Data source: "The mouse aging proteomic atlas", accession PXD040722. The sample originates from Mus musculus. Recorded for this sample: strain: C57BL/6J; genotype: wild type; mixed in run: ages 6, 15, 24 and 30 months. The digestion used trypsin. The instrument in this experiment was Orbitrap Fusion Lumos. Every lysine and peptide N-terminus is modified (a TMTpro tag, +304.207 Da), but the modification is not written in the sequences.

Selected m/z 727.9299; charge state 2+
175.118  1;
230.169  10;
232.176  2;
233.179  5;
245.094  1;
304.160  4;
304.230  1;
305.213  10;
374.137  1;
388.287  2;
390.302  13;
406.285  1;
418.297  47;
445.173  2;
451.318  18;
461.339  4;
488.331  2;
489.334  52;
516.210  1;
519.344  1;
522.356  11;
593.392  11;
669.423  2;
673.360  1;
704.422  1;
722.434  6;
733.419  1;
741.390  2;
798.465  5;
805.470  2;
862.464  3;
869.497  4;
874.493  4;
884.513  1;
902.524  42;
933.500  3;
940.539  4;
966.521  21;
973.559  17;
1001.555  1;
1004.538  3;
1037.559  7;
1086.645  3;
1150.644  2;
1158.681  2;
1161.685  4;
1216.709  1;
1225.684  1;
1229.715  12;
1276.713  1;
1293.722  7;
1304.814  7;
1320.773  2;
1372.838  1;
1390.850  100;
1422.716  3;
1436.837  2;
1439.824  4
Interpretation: LAPM(ox)EAAK
Confidence: 80%
Not ruled out: LAP(ox)MEAAK (20%)
Too few site-determining ions to place the modification firmly.
Organism: Mus musculus
Assigned peaks for the first candidate:
mz,ion
489.334,b2
418.297,b1
902.524,y6-CH4SO
966.521,y6
451.318,y1
973.559,y7-CH4SO
390.302,a1
522.356,y2
593.392,y3
305.213,cleaved tag
1037.559,y7
722.434,y4
798.465,b5-CH4SO
869.497,b6-CH4SO
461.339,a2
940.539,b7-CH4SO
933.500,b6
1004.538,b7
862.464,b5
805.470,y5-CH4SO
669.423,b4-CH4SO
445.173,internal-APM(ox)E
704.422,y4-H2O
733.419,b4
374.137,internal-PM(ox)E
516.210,internal-PM(ox)EAA
245.094,internal-PM(ox)